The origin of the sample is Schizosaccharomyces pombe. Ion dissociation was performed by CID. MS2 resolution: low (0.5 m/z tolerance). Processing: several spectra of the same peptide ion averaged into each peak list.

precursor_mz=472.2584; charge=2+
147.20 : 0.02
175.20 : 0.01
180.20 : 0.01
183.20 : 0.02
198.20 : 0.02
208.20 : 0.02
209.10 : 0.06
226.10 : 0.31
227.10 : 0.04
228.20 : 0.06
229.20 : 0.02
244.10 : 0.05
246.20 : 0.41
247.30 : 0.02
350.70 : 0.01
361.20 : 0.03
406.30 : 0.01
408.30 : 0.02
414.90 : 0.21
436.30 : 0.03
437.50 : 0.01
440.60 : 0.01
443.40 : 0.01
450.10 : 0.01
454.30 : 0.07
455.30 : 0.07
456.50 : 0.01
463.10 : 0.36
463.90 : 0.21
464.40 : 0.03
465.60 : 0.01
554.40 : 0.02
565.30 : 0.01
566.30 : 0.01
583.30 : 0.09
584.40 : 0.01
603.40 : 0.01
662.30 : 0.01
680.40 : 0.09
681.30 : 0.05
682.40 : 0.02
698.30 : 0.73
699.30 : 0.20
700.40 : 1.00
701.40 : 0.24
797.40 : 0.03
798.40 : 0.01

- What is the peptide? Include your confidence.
  DKPLEDVK (high, 99%)

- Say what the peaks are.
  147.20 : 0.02 unknown
175.20 : 0.01 unknown
180.20 : 0.01 unknown
183.20 : 0.02 unknown
198.20 : 0.02 unknown
208.20 : 0.02 unknown
209.10 : 0.06 unknown
226.10 : 0.31 b2-H2O
227.10 : 0.04 unknown
228.20 : 0.06 y2-H2O
229.20 : 0.02 unknown
244.10 : 0.05 b2
246.20 : 0.41 y2
247.30 : 0.02 unknown
350.70 : 0.01 unknown
361.20 : 0.03 y3
406.30 : 0.01 unknown
408.30 : 0.02 unknown
414.90 : 0.21 y7 2+
436.30 : 0.03 b4-H2O
437.50 : 0.01 unknown
440.60 : 0.01 unknown
443.40 : 0.01 unknown
450.10 : 0.01 unknown
454.30 : 0.07 b4
455.30 : 0.07 unknown
456.50 : 0.01 unknown
463.10 : 0.36 prec-H2O 2+
463.90 : 0.21 unknown
464.40 : 0.03 unknown
465.60 : 0.01 unknown
554.40 : 0.02 unknown
565.30 : 0.01 unknown
566.30 : 0.01 unknown
583.30 : 0.09 b5
584.40 : 0.01 b5 13C
603.40 : 0.01 unknown
662.30 : 0.01 unknown
680.40 : 0.09 b6-H2O
681.30 : 0.05 unknown
682.40 : 0.02 unknown
698.30 : 0.73 b6
699.30 : 0.20 b6 13C
700.40 : 1.00 y6
701.40 : 0.24 y6 13C
797.40 : 0.03 b7
798.40 : 0.01 b7 13C